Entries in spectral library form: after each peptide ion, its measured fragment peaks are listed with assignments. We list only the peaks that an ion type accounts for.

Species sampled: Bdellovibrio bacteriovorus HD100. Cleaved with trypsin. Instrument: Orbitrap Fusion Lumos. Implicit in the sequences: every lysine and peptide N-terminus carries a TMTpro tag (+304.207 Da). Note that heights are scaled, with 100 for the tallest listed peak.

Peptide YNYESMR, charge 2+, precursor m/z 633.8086
289.133	23	y2-NH3
305.214	14	intact tag
306.158	21	y2
375.180	7	y3-H2O
376.164	28	y3-NH3
380.145	5	internal YES
393.191	100	y3
407.155	13	internal NYE
440.281	16	a1
468.277	33	b1
494.186	6	internal NYES
505.206	6	y4-NH3
522.234	9	y4
554.326	6	a2
582.320	79	b2
624.803	15	precursor-H2O(2+)
625.295	9	precursor-NH3(2+)
685.295	23	y5
717.388	21	a3
745.383	53	b3
782.312	23	y6-NH3
799.340	31	y6
846.429	13	a4
857.393	4	b4-NH3
874.424	58	b4
933.465	5	a5
943.448	21	b5-H2O
944.435	4	b5-NH3
961.457	46	b5
Conf.: high, 99%

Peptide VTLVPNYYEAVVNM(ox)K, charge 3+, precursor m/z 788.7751
136.075	13	imm(Y)
305.214	5	intact tag
356.701	3	y3(2+)
364.150	4	internal YEA
375.165	15	internal PNY
451.319	15	y1
505.330	7	b2
534.356	6	y2-CH4SO
598.354	7	y2
618.414	27	b3
648.399	16	y3-CH4SO
667.271	12	internal PNYYE
712.397	16	y3
717.482	100	b4
738.309	4	internal PNYYEA
747.467	12	y4-CH4SO
811.466	11	y4
910.535	3	y5
917.571	2	y6-CH4SO
928.577	15	b6
981.567	2	y6
1091.638	7	b7
Conf.: high, 99%

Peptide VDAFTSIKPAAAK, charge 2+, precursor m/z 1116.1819
404.282	25	b1
519.307	36	b2
590.349	19	b3
737.410	23	b4
761.483	100	y5
1193.783	50	y6
1470.874	49	b8
1713.031	23	y11
Conf.: high, 99%